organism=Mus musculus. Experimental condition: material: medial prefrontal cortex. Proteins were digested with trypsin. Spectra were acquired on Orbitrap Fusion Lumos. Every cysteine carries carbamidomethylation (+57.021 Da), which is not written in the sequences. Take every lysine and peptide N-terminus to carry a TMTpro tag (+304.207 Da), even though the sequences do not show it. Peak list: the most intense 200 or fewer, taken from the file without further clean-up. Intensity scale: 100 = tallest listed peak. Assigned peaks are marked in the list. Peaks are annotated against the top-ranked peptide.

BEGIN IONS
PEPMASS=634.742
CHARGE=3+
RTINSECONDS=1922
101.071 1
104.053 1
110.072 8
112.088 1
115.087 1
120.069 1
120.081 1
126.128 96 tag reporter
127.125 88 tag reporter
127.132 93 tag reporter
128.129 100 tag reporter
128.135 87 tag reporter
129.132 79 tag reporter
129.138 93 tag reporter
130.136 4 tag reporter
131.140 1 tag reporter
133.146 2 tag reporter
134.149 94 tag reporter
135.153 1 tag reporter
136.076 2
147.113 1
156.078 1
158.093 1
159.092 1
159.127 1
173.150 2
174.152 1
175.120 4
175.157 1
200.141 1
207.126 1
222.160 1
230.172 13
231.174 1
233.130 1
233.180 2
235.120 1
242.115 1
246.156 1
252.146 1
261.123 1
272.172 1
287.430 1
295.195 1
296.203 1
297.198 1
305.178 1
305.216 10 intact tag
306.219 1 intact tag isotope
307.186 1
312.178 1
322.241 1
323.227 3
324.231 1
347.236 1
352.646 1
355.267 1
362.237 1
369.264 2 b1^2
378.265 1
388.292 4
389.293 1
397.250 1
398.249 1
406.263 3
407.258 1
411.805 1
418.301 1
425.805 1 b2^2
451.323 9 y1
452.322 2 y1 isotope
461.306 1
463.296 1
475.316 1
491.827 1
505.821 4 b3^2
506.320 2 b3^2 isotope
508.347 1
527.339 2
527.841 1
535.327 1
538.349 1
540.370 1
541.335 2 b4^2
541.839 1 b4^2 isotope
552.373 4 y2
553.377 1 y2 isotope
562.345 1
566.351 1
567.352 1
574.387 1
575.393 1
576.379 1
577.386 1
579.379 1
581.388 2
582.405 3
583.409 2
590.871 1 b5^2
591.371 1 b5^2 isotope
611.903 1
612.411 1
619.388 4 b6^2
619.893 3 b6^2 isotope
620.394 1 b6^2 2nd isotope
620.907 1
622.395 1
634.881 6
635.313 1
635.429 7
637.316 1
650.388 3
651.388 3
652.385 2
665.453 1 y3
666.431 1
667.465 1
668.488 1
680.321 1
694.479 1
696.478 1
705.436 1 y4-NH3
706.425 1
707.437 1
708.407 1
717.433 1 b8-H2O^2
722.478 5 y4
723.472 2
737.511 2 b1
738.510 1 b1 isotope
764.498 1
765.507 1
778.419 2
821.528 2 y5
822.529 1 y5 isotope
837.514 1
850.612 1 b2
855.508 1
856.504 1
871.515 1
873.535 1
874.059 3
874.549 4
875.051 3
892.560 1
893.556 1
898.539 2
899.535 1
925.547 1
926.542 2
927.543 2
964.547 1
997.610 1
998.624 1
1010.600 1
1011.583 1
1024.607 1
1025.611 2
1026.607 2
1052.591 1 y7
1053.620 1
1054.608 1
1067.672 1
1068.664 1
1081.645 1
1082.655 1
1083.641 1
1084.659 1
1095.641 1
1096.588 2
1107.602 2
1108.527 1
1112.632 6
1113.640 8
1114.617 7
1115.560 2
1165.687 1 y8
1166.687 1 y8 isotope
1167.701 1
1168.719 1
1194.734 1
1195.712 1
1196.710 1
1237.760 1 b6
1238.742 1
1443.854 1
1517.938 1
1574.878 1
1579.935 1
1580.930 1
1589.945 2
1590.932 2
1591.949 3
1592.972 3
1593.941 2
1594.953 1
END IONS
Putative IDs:
1. KICAVGITK	99%
Calculated monoisotopic mass: 1901.1954 Da
Matched intensity: 78%
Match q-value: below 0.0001
Organism: Mus musculus
Observed mass: 1901.204 Da